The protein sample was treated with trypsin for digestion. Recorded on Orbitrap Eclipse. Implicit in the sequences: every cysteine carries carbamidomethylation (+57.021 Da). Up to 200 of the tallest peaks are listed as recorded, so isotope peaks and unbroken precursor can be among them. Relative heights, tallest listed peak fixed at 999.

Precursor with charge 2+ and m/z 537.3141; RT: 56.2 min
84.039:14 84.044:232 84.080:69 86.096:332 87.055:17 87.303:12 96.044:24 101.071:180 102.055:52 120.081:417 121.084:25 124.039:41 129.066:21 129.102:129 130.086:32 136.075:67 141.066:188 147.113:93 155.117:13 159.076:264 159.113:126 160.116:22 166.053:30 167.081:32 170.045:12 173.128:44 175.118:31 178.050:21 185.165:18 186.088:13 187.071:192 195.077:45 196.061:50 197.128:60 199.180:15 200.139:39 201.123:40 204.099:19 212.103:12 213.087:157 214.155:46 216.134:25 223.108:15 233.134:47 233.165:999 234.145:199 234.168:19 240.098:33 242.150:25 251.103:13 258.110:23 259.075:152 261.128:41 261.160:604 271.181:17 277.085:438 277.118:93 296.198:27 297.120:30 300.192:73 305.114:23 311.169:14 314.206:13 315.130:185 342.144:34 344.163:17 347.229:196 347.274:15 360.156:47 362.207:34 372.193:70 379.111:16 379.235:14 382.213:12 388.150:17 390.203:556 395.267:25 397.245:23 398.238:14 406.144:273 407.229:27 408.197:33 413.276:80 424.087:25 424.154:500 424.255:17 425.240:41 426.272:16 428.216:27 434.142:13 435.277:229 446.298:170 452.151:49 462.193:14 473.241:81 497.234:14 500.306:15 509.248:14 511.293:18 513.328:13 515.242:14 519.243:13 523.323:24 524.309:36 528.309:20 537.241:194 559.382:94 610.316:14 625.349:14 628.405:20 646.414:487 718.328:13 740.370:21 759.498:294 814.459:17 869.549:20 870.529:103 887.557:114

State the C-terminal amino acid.
It is lysine (K).

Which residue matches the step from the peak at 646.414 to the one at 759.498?
gap=113.084; residue=leucine or isoleucine (L/I); residue mass=113.084

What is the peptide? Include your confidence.
GEQLSIVLSK
Certainty: 99%

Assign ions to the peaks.
imm E-H2O = 84.04; imm K-NH3 = 84.08; imm L/I = 86.10; imm Q = 101.07; imm E = 102.06; y1-H2O = 129.10; y1-NH3 = 130.09; y1 = 147.11; a2 = 159.08; b2 = 187.07; y2-H2O = 216.13; y2 = 234.15; internal-LSI-H2O = 296.20; b3-H2O = 297.12; internal-SIV = 300.19; internal-LSI = 314.21; b3 = 315.13; y3 = 347.23; internal-LSIV = 413.28; b4 = 428.22; y8-H2O++ = 435.28; y4 = 446.30; b5-H2O = 497.23; b5 = 515.24; p-H2O++ = 528.31; y5 = 559.38; b6-H2O = 610.32; y6-H2O = 628.41; y6 = 646.41; y7 = 759.50; y8-H2O = 869.55; y8-NH3 = 870.53; y8 = 887.56

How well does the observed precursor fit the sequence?
By calculation the m/z is 537.3137, which means an error of +0.8 ppm.

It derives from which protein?
Mg-protoporphyrin IX chelatase (ChlI, G9FRT5, Pisum sativum), residues 166 to 175.